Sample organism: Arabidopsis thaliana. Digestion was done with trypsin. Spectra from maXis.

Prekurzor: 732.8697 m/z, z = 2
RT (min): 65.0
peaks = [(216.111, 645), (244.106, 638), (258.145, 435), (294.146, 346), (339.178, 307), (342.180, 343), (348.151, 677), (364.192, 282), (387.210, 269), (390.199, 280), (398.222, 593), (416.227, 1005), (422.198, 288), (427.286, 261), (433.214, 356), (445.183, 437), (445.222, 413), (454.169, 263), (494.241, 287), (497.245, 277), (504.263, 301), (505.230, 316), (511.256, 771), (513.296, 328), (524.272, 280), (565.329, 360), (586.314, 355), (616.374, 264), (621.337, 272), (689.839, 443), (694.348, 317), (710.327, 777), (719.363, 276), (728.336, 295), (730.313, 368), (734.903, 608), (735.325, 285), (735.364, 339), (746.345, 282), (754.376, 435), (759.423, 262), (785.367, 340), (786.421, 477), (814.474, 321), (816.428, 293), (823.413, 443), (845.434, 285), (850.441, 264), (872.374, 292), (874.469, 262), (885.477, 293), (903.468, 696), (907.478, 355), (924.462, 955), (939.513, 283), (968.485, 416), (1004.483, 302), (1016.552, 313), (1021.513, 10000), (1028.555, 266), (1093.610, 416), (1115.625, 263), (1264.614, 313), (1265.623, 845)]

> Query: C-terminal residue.
Arginine, written R.

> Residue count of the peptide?
Number of residues: 12.

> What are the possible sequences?
SIGWPTLFDC(+57.02)IR (prob. 99%)

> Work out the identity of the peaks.
258.145 → b3
511.256 → y8^2+
710.327 → y5
823.413 → y6
924.462 → y7
1004.483 → y8-17
1021.513 → y8
1264.614 → y10
Looks chimeric with: AFEVLNSLEVWR, 2+, precursor 731.89. Ions: b8 874.469, y7 903.468, y8 1016.552, y9 1115.625